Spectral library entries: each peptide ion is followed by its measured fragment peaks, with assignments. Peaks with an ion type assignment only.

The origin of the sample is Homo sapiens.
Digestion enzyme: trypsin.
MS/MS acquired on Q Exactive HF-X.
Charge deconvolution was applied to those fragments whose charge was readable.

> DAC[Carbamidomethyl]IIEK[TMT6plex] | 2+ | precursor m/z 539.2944
[102.055, 9] (immonium E)|[133.043, 100] (immonium C(cam))|[159.077, 20] (a2)|
[169.061, 3] (b2-H2O)|[187.072, 21] (b2)|[230.171, 74] (intact tag)|
[319.108, 8] (a3)|[347.103, 61] (b3)|[376.277, 64] (y1)|
[487.309, 9] (y2-H2O)|[505.320, 67] (y2)|[618.404, 79] (y3)|
[731.489, 16] (y4)
Assignment confidence: 0.98

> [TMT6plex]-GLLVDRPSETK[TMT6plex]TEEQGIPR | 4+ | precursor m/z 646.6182
[112.087, 4] (immonium R-NH3)|[158.093, 3] (y1-NH3)|[175.119, 9] (y1)|
[230.171, 15] (intact tag)|[255.146, 13] (y2-NH3)|[272.172, 8] (y2)|
[287.192, 3] (b1)|[372.281, 3] (a2)|[400.276, 9] (b2)|
[513.361, 12] (b3)|[570.337, 5] (y5)|[612.430, 5] (b4)|
[699.380, 4] (y6)|[727.456, 10] (b5)|[855.562, 5] (a6)|
[866.533, 2] (b6-NH3)|[883.556, 13] (b6)|[1387.780, 4] (y10)|
[1603.854, 4] (y12)|[1700.902, 22] (y13)|[1839.982, 4] (y14-NH3)|
[1857.003, 12] (y14)|[1885.083, 6] (b13)|[1986.132, 4] (a14)|
[2014.127, 8] (b14)|[2114.189, 3] (a15)|[2142.186, 7] (b15)|
[2199.207, 20] (b16)|[2583.452, 100] (precursor)
Assignment confidence: 0.99

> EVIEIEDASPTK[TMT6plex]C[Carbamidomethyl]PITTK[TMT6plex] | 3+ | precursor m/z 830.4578
[102.055, 14] (a1)|[185.166, 4] (internal VI-CO)|[197.129, 9] (internal IT-H2O)|
[201.124, 68] (a2)|[211.108, 13] (b2-H2O)|[213.160, 4] (internal VI)|
[215.140, 24] (internal IT)|[225.124, 7] (internal IE-H2O)|[229.119, 72] (b2)|
[230.171, 100] (intact tag)|[243.135, 59] (internal IE)|[245.078, 6] (internal ED)|
[316.115, 5] (internal EDA)|[324.193, 29] (b3-H2O)|[342.203, 25] (b3)|
[356.220, 7] (internal IEI)|[358.162, 11] (internal IED)|[372.178, 8] (internal EIE)|
[376.277, 33] (y1)|[453.235, 11] (b4-H2O)|[471.247, 23] (b4)|
[477.325, 20] (y2)|[556.367, 5] (internal PTK[TMT6plex])|[578.373, 38] (y3)|
[691.458, 7] (y4)|[788.511, 45] (y5)|[948.542, 16] (y6)|
[1305.801, 13] (y7)|[1406.852, 6] (y8)|[1503.902, 76] (y9)|
[1590.934, 39] (y10)|[1777.000, 21] (y12)|[1888.032, 7] (y13-H2O)|
[1906.042, 33] (y13)|[2019.129, 17] (y14)|[2148.172, 9] (y15)
Assignment confidence: 0.99